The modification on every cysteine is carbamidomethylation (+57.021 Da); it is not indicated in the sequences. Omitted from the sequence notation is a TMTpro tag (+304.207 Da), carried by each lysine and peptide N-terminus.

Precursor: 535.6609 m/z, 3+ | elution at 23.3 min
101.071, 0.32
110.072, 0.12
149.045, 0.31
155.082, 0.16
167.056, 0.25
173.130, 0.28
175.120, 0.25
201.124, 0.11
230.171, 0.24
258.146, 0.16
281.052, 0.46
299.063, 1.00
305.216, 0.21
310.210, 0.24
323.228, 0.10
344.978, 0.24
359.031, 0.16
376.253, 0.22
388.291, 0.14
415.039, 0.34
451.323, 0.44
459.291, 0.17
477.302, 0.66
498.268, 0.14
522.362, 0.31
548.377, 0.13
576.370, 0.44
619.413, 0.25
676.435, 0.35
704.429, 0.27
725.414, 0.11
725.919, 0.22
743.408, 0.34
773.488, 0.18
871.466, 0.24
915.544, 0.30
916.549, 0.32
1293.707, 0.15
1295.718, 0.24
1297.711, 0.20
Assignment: ATVQQPGPAK
Confidence: secure
Also possible: none close
Modified residues: only the fixed ones; Precursor error: +4.1 ppm; Matched intensity: 39%; Backbone bonds with an ion: 9 of 9; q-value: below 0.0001; Source protein: Protein piccolo (Pclo, Q9QYX7); Protein's organism: Mus musculus; Residues the ladder does not order: none
Peak labels: 101.071 is Imm-Q | 305.216 is intact tag | 310.210 is y3²⁺ | 376.253 is b1 | 451.323 is y1 | 459.291 is b2-H2O | 477.302 is b2 | 522.362 is y2 | 548.377 is a3 | 576.370 is b3 | 619.413 is y3 | 676.435 is y4 | 704.429 is b4 | 773.488 is y5

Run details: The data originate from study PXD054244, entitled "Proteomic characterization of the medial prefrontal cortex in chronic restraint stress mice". The biological source of the sample is Mus musculus. Experimental condition: material: medial prefrontal cortex. Proteolysis was carried out with trypsin. Data were collected on Orbitrap Fusion Lumos.